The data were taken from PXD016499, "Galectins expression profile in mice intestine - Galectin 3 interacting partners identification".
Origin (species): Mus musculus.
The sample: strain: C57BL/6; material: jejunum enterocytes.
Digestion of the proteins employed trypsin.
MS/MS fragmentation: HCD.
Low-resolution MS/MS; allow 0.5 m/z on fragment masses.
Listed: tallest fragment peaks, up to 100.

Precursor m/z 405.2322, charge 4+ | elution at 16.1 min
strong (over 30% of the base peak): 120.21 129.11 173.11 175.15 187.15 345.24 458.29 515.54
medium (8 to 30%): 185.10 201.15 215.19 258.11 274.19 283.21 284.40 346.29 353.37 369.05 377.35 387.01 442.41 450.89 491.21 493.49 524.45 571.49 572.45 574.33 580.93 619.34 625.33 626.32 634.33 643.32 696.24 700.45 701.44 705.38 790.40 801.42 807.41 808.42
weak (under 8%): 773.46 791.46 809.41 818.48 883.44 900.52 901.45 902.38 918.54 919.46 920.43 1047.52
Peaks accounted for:
175.15,y1
274.19,y2
345.24,y3
173.11,y3++
458.29,y4
571.49,y5
700.45,y6
619.34,b5
790.40,b7
918.54,b8
1047.52,b9
524.45,b9++
580.93,b10++
773.46,b7-NH3
900.52,b8-H2O
450.89,b8-H2O++
515.54,b9-H2O++
705.38,a6
491.21,y13+++ or y9-H2O++
120.21,imm F
701.44,y6 13C
791.46,b7 13C
Candidate: FTRVDNGKELIAVR
Match probability: 99%
Next best: none
Chemical formula: C71H120N22O21
Mass error: -0.1 ppm
Backbone bonds with an ion: 8 of 13
From protein: Fatty acid-binding protein, intestinal (Fabp2, P55050)
Protein positions: 94-107
Measured neutral mass: 1616.900 Da